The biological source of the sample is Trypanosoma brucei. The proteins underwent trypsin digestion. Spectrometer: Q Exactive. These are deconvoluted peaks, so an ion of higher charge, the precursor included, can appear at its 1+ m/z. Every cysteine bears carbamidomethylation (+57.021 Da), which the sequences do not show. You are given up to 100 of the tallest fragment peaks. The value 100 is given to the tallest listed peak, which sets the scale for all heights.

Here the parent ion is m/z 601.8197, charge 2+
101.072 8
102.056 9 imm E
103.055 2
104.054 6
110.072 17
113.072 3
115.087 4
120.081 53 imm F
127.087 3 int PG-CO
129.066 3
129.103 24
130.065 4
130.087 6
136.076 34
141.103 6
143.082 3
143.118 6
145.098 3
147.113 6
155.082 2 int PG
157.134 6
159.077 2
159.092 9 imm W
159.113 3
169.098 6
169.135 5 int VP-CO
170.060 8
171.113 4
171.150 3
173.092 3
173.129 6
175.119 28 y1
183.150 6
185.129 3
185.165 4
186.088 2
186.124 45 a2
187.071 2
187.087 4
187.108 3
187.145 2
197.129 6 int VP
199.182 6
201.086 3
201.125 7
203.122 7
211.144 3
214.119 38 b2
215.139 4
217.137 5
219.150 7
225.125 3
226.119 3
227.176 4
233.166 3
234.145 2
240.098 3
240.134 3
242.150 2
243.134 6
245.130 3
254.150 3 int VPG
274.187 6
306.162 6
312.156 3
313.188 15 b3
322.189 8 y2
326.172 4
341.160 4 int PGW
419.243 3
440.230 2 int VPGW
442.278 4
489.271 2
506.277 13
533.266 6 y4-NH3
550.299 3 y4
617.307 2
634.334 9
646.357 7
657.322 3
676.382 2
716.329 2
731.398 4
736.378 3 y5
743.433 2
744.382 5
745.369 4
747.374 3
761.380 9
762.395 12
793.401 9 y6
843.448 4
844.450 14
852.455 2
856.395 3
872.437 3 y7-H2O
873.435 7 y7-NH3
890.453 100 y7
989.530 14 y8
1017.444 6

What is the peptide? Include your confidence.
NVVPGWVEFR
Assignment confidence: confident

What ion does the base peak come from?
m/z 890.453 represents y7, namely the last 7 residues (PGWVEFR), charge 1+.